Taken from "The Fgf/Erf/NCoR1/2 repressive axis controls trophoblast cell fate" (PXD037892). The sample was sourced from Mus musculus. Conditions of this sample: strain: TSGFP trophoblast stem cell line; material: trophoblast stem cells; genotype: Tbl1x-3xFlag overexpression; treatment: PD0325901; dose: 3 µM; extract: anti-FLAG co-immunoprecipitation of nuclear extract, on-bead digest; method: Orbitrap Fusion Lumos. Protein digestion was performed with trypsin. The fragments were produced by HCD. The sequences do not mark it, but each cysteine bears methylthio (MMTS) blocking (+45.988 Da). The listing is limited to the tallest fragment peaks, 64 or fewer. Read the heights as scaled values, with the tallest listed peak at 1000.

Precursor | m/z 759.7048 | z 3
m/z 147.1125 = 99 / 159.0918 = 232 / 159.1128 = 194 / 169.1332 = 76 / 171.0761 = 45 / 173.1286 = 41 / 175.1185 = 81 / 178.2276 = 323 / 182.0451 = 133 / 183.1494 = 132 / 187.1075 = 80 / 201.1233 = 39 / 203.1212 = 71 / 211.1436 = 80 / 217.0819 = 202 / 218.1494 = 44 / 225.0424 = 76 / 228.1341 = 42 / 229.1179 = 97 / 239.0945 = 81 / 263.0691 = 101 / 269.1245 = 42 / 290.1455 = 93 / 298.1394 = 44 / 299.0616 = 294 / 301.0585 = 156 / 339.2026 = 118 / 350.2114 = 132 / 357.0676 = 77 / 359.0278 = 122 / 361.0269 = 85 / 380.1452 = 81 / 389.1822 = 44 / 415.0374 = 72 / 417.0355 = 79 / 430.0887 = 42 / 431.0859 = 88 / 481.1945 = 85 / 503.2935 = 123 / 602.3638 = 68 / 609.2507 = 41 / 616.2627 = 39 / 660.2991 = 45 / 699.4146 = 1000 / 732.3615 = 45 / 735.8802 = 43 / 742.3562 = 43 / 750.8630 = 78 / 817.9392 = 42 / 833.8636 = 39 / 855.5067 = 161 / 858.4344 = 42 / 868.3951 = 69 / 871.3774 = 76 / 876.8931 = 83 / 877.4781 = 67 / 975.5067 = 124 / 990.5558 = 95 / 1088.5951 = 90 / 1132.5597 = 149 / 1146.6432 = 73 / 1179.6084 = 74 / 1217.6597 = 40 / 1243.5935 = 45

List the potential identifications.
SEYTQPTPIQCQGVPVALSGR
Conf.: 99%

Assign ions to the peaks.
{"175.1185": "y1 +R", "503.2935": "y5", "602.3638": "y6 +V", "699.4146": "y7 +P", "350.2114": "y7++", "855.5067": "y9 +GV", "1132.5597": "y11 +CQ", "735.8802": "y14++ +PIQ", "217.0819": "b2 +SE", "380.1452": "b3 +Y", "481.1945": "b4 +T", "609.2507": "b5 +Q", "1243.5935": "y12-NH3", "339.2026": "int. PIQ", "616.2627": "int. PIQCQ"}

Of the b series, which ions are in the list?
b2, b3, b4 and b5.

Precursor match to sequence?
We calculate m/z 759.7049, so the error is -0.2 ppm.

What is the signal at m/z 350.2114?
The peak at m/z 350.2114 belongs to y7++, i.e. the last 7 residues (PVALSGR), charge 2+.